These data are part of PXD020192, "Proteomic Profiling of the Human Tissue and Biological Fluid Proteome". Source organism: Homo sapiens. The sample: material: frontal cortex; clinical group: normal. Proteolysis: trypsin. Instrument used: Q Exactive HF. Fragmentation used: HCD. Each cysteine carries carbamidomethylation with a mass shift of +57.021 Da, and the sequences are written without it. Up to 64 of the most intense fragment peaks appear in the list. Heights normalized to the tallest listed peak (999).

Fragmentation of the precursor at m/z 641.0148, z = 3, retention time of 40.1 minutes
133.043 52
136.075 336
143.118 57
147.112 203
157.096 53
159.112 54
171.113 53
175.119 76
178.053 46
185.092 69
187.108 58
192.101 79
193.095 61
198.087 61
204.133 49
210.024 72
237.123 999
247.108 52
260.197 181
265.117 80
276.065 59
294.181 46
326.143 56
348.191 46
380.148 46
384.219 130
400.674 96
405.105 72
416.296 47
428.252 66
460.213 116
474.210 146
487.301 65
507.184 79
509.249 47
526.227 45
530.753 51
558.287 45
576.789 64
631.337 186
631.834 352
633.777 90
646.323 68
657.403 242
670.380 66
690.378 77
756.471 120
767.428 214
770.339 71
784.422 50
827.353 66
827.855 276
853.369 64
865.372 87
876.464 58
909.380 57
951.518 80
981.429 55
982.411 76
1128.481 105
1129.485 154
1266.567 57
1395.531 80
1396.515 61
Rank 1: VSPSKSPSLSPSPPSPLEK, 90%
Molecular formula: C85H141N21O29; Intensity explained: 12%; Protein match: Microtubule-associated protein 1B (MAP1B, P46821); Residues: 1251-1269; Observed mass: 1920.023 Da; Stretches of unproven order: V1-S2, P3-S10, P11-S12, P14-E18
Ion assignments: 147.112 y1, 159.112 a2, 187.108 b2, 384.219 y7^2, 670.380 y6, 767.428 y7, 951.518 y9